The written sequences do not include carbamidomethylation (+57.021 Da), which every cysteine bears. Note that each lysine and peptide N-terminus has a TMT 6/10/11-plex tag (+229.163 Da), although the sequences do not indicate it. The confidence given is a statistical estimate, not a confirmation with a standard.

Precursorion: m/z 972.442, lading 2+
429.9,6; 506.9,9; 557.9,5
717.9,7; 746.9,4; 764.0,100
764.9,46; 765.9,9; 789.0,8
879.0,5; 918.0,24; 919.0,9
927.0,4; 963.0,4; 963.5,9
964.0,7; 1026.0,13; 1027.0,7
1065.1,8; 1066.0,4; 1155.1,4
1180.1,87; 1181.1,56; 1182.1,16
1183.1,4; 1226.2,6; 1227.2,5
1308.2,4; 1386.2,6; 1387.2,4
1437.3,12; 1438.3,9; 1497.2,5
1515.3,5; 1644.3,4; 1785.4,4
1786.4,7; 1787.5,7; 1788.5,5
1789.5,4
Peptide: AEQCAEFDGAEFQGR
Assignment confidence: high
PTMs: only the fixed ones; Elemental formula: C79[13C]4H123N22[15N]O29S; Theoretical neutral mass: 1942.8682 Da; Cleavages seen: 9 of 14; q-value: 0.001; Source protein: Papilin (PAPLN, O95428); Neutral mass: 1942.869 Da; Order taken from the database: A1-E2, G9-A10, F12-R15
Peak identities: 764.0 -> y7; 1180.1 -> b8; 1181.1 -> b8 13C; 764.9 -> y7 13C; 918.0 -> b6; 1026.0 -> y9; 1437.3 -> b11; 919.0 -> b6 13C; 506.9 -> y4; 1438.3 -> b11 13C; 1065.1 -> b7; 789.0 -> b5; 717.9 -> b4; 1027.0 -> y9 13C; 429.9 -> b2; 1386.2 -> y12; 1226.2 -> y11; 879.0 -> y8; 557.9 -> b3; 1497.2 -> y13-NH3; 1227.2 -> y11 13C; 1155.1 -> y10; 1387.2 -> y12 13C; 1066.0 -> b7 13C; 1308.2 -> b10; 963.0 -> parent-H2O^2; 746.9 -> y7-NH3

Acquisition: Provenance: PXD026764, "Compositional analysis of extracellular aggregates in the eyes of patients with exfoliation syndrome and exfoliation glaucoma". Derived from Homo sapiens. Lens capsule and aqueous humor from cataract surgery patients with exfoliation syndrome or exfoliation glaucoma were compared with cataract controls using TMT proteomics. The aim was to define the composition of exfoliation material and find biomarkers. Sample details: material: lens capsule; fraction: 17% acetonitrile elution step. Protease for the digest: trypsin. Spectra from Orbitrap Fusion, fragmentation method CID. MS2 resolution: low (0.5 m/z tolerance).